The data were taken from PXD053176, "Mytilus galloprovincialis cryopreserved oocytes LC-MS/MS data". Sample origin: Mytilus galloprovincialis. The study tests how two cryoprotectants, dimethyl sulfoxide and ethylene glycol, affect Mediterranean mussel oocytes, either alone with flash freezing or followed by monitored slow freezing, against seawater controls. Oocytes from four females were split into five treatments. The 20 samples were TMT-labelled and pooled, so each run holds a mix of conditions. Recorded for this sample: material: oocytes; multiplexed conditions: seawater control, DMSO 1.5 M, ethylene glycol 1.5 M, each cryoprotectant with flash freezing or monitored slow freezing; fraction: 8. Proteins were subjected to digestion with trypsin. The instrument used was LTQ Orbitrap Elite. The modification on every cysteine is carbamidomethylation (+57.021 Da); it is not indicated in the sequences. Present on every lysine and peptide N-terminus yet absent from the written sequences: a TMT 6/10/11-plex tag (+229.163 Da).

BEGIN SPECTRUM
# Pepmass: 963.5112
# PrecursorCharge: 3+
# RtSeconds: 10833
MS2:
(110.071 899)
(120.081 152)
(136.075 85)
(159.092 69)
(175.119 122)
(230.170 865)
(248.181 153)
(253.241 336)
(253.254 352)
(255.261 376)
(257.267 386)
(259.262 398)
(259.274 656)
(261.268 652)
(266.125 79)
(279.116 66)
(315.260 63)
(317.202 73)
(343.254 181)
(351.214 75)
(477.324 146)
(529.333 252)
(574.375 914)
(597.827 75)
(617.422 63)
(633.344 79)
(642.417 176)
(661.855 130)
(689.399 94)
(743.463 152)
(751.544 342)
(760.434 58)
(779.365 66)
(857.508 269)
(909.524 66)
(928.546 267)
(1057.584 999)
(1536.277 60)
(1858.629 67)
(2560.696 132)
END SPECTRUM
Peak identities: {"477.324": "y2", "574.375": "y3", "689.399": "y4", "760.434": "y5", "343.254": "b1", "529.333": "b2", "642.417": "b3", "743.463": "b4", "857.508": "b5", "928.546": "b6", "1057.584": "b7", "597.827": "b8++", "633.344": "b9++", "661.855": "b10++", "315.260": "a1", "266.125": "int. HAG", "279.116": "int. FM", "110.071": "immonium H", "120.081": "immonium F", "159.092": "immonium W", "230.170": "whole tag"}
Putative peptide: IWITNAEHAGLFMVMANADPTK (confident, 99%)
PTMs: only the fixed ones
Matched intensity: 57%
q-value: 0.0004
Organism: Mytilus galloprovincialis
Observed mass: 2887.512 Da